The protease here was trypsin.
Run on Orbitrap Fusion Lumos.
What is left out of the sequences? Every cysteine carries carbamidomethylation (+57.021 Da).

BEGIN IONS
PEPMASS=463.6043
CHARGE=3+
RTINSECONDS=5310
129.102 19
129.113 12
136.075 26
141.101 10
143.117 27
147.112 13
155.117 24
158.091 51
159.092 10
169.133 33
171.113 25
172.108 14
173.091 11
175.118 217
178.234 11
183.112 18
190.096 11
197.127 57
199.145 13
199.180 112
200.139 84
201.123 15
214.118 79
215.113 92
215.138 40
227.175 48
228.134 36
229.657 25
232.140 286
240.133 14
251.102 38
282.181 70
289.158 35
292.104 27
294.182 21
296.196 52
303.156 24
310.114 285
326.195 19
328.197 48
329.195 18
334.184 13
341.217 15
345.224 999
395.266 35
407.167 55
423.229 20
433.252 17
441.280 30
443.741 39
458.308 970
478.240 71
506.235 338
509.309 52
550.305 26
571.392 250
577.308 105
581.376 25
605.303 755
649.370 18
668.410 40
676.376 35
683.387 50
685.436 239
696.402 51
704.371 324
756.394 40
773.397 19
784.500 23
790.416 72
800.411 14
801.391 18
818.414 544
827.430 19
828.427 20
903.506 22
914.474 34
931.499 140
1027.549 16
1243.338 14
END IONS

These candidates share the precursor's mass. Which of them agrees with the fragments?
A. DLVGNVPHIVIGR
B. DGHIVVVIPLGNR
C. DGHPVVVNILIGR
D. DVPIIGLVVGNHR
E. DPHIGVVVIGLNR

DGHPVVVNILIGR, choice C.

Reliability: confident
Fragment assignments:
| m/z | ion |
|---|---|
| 175.118 | y(1) |
| 232.140 | y(2) |
| 345.224 | y(3) |
| 458.308 | y(4) |
| 229.657 | y(4)^2+ |
| 571.392 | y(5) |
| 685.436 | y(6) |
| 784.500 | y(7) |
| 310.114 | b(3) |
| 407.167 | b(4) |
| 506.235 | b(5) |
| 605.303 | b(6) |
| 303.156 | b(6)^2+ |
| 704.371 | b(7) |
| 818.414 | b(8) |
| 931.499 | b(9) |
| 158.091 | y(1)-NH3 |
| 215.113 | y(2)-NH3 |
| 328.197 | y(3)-NH3 |
| 441.280 | y(4)-NH3 |
| 668.410 | y(6)-NH3 |
| 292.104 | b(3)-H2O |
| 800.411 | b(8)-H2O |
| 801.391 | b(8)-NH3 |
| 914.474 | b(9)-NH3 |
| 1027.549 | b(10)-NH3 |
| 478.240 | a(5) |
| 577.308 | a(6) |
| 676.376 | a(7) |
| 790.416 | a(8) |
| 903.506 | a(9) |
| 143.117 | int(IG-CO) |
| 169.133 | int(PV-CO) |
| 171.113 | int(IG) |
| 197.127 | int(PV) |
| 199.145 | int(VV) |
| 199.180 | int(IL-CO) |
| 200.139 | int(NI-CO) |
| 214.118 | int(VN) |
| 227.175 | int(IL) |
| 228.134 | int(NI) |
| 296.196 | int(PVV) |
| 334.184 | int(HPV) |
| 341.217 | int(NIL) |
| 395.266 | int(PVVV) |
| 433.252 | int(HPVV) |
| 509.309 | int(PVVVN) |
| 129.113 | R immonium |